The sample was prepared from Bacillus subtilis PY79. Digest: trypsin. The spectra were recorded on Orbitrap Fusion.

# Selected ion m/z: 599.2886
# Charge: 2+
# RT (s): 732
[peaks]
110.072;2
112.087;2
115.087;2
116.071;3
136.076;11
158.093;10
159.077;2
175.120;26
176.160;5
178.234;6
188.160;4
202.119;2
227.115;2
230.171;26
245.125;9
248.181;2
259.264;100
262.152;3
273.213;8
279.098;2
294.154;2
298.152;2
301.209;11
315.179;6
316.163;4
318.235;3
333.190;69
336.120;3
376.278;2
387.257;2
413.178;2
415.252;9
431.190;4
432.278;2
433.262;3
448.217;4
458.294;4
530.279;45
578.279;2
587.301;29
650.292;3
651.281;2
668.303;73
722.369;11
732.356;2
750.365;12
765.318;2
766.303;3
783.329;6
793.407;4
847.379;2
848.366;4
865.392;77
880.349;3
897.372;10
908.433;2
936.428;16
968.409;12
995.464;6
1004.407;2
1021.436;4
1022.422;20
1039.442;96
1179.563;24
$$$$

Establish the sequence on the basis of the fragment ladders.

The precursor m/z of 599.2886 at charge 2+ translates to a neutral mass of 1196.563 Da.

y series, read from the C-terminus, beginning at water plus a proton (19.018):
y1 175.120: +156.102 = R
y2 262.152: +87.032 = S
y3 333.190: +71.038 = A
y4 448.217: +115.027 = D
y6 668.303: +220.086 = a gap (could be G + Y, in either order)
y7 783.329: +115.026 = D
y8 897.372: +114.043 = N
Final y -> MH+: 300.20 = A with the terminal +229.16

b ladder as read from the N-terminus, with a proton (1.007) as the base:
b1 301.209: +300.202 = A with the terminal +229.16
b2 415.252: +114.043 = N
b3 530.279: +115.027 = D
b4 587.301: +57.022 = G
b5 750.365: +163.064 = Y
b6 865.392: +115.027 = D
b7 936.428: +71.036 = A
The last b ion falls 243.13 short of MH+ minus water, which corresponds to a gap (could be R + S, in either order)

The peptide matched here is (+229.16)-ANDGYDASR; its mass is calculated as 1196.562 Da.

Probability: 99%
Interpreted peaks: y1 at 175.120, y2 at 262.152, y3 at 333.190, y4 at 448.217, y6 at 668.303, y7 at 783.329, y8 at 897.372, b1 at 301.209, b2 at 415.252, b3 at 530.279, b4 at 587.301, b5 at 750.365, b6 at 865.392, b7 at 936.428, y1-NH3 at 158.093, y2-NH3 at 245.125, y3-H2O at 315.179, y3-NH3 at 316.163, y4-NH3 at 431.190, y6-H2O at 650.292, y6-NH3 at 651.281, y7-H2O at 765.318, y7-NH3 at 766.303, y8-NH3 at 880.349, b5-H2O at 732.356, b6-H2O at 847.379, b6-NH3 at 848.366, a1 at 273.213, a2 at 387.257, a5 at 722.369, a7 at 908.433, int(AS) at 159.077, int(YD) at 279.098, int(DGY) at 336.120, immonium R-NH3 at 112.087, immonium Y at 136.076, cleaved tag at 230.171